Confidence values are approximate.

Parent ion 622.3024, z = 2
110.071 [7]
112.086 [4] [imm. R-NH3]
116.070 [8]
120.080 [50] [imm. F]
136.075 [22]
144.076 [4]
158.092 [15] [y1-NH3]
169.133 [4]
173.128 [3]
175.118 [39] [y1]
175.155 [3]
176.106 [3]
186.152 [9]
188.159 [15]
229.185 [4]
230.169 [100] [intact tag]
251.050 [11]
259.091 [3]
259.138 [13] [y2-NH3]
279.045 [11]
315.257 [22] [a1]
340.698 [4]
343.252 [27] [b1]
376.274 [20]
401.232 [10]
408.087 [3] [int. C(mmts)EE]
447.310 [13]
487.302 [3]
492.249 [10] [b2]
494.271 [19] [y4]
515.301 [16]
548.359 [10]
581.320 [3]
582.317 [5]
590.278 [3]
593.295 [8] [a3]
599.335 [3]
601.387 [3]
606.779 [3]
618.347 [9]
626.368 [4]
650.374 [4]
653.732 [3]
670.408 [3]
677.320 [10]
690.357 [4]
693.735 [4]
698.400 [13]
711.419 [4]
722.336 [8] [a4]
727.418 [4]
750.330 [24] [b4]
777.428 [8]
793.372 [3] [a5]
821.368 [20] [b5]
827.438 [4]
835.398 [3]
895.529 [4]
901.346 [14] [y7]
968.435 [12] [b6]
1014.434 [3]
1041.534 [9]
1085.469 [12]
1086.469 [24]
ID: (tmt)-IC(mmts)EEAFTR
Estimated confidence: very high
Monoisotopic mass: 1242.5940 Da
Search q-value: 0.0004
Residues whose order the peaks leave open: none
Likely also present: (tmt)-GNPTVEVDLYTAK(tmt), charge 3, m/z 622.35; its peaks: 376.274 [y1], 401.232 [b2], 447.310 [y2], 548.359 [y3], 599.335 [b4], 698.400 [b5], 711.419 [y4], 827.438 [b6], 1041.534 [b8]

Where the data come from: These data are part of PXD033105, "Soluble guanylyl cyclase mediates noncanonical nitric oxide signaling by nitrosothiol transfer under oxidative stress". The study's record names Mus musculus and Rattus norvegicus. The study asks how soluble guanylyl cyclase (GC1) alpha subunit transfers nitrosothiols to other proteins (transnitrosation) under oxidative stress, including to oxidized thioredoxin 1 and RhoA. Cysteine S-nitrosation targets were identified by TMT-labelled quantitative proteomics with biotin-switch enrichment of modified peptides. Proteins were subjected to digestion with trypsin. Spectra were acquired on Q Exactive HF.